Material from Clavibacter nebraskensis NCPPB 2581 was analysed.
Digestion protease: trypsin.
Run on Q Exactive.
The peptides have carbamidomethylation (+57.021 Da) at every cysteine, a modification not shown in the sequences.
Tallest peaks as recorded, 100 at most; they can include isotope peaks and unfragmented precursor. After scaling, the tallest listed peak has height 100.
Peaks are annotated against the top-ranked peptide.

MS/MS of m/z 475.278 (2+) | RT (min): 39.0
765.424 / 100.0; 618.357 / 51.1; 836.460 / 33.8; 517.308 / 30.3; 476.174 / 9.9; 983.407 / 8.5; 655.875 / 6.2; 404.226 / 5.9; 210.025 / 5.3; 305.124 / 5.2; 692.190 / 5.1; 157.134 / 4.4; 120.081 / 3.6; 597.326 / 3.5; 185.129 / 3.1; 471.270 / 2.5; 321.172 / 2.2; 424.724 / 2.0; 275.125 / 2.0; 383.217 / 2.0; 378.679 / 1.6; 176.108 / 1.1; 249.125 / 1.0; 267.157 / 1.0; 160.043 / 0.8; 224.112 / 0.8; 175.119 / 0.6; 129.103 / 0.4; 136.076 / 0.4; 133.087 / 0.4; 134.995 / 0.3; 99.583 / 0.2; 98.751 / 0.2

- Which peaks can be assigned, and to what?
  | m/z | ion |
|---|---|
| 765.424 | y6 |
| 618.357 | y5 |
| 836.460 | y7 |
| 517.308 | y4 |
| 404.226 | y3 |
| 157.134 | a2 |
| 120.081 | imm F |
| 185.129 | b2 |
| 383.217 | y6++ |
| 249.125 | internal FT |
| 175.119 | y1 |

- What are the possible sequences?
  LAFTLTQR - 99%

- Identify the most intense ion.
  That's y6 at m/z 765.424, in other words the last 6 residues (FTLTQR), charge 1+.

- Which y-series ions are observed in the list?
  y1, y3, y4, y5, y6 and y7.